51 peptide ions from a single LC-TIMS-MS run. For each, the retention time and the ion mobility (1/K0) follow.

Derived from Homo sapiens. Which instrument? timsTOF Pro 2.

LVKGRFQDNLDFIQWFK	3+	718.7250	42.3	0.930
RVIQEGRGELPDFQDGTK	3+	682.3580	25.2	0.888
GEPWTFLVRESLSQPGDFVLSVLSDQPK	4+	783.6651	56.5	1.003
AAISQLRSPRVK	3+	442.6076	19.4	0.755
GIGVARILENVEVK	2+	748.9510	36.3	1.056
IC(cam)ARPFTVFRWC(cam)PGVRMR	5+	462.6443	33.9	0.824
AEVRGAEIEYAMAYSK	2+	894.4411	29.4	1.091
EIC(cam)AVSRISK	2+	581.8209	20.0	0.933
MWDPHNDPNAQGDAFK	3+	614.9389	26.2	0.863
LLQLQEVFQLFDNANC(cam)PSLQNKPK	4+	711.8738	50.1	0.930
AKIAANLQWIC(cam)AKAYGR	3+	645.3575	18.3	0.929
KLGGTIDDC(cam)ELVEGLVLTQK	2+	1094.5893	39.7	1.240
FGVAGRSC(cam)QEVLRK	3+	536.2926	20.6	0.841
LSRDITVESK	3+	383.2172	18.3	0.724
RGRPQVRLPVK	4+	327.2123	18.0	0.717
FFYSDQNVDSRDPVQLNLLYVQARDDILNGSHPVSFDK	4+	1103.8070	44.2	1.217
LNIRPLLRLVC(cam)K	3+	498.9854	36.5	0.812
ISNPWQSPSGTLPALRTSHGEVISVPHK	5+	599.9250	32.7	0.931
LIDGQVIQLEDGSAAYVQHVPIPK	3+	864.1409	40.0	1.099
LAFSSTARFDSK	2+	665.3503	26.0	1.005
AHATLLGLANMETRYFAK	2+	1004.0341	37.4	1.257
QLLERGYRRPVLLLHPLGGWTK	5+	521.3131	32.3	0.890
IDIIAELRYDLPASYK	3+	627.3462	43.6	0.868
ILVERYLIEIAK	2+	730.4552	38.9	1.065
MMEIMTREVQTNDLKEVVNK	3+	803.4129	31.7	1.024
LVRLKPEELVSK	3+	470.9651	25.3	0.835
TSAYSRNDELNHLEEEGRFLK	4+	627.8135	29.5	0.876
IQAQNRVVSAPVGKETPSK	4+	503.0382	19.0	0.869
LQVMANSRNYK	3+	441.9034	19.7	0.773
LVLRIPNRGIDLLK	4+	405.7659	35.4	0.784
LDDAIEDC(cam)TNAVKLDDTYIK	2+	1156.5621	33.9	1.241
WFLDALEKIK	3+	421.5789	42.2	0.767
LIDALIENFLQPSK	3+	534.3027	49.5	0.841
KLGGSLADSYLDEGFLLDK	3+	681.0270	40.7	0.865
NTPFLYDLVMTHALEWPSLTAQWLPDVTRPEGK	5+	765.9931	55.9	0.968
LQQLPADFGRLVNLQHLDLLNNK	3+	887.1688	43.3	1.114
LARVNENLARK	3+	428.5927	16.3	0.758
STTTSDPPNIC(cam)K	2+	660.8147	19.0	0.925
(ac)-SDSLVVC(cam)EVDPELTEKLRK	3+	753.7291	36.9	0.942
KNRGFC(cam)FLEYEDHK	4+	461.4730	26.5	0.761
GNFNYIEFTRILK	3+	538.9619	40.2	0.820
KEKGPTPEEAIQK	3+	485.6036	15.9	0.837
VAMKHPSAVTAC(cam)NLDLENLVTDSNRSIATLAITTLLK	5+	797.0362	50.0	1.079
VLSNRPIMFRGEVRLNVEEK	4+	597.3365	28.9	0.901
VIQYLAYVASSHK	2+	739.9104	32.1	1.069
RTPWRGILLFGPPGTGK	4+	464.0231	36.3	0.831
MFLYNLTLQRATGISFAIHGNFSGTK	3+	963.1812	43.1	1.166
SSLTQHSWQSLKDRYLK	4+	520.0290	28.2	0.790
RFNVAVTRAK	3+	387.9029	17.8	0.725
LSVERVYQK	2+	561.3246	20.9	0.898
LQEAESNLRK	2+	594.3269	15.3	0.897